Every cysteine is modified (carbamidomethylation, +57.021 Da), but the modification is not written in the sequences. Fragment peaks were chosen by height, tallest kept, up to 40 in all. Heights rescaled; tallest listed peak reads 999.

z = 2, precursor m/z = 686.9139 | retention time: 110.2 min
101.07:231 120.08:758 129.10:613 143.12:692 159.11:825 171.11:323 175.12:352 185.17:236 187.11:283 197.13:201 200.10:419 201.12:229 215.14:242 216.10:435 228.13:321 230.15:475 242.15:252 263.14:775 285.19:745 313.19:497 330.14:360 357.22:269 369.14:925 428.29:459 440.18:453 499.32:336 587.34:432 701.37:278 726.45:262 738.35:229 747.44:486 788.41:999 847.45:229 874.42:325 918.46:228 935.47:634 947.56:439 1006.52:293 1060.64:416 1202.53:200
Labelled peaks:
263.14: y2 +PF
747.44: y7
947.56: y9 +TV
1060.64: y10 +L
200.10: b3 +AAG
313.19: b4 +I
285.19: a4
242.15: AGI internal
428.29: VVTK internal
120.08: immonium F
Possible peptides:
* AAGILTVGVVTKPF (prob. 90%)
PTMs: none | Molecular formula: C65H109N15O17 | Theoretical neutral mass: 1371.8126 Da | Measured neutral mass: 1371.813 Da | Order not shown by the fragments: A1-G3, T6-V7, G8-K12, P13-F14

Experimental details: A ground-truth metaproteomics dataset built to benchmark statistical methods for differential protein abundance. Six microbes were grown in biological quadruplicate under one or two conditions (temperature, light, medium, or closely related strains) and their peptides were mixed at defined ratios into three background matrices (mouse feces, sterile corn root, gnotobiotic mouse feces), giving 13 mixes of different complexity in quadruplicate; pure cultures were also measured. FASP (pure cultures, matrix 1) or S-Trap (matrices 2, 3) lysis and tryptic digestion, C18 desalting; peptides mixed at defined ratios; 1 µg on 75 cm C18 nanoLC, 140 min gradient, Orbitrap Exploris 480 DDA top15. Protein cleavage by trypsin. The peptide ions were fragmented by HCD; the mass spectrometer was Orbitrap Exploris 480.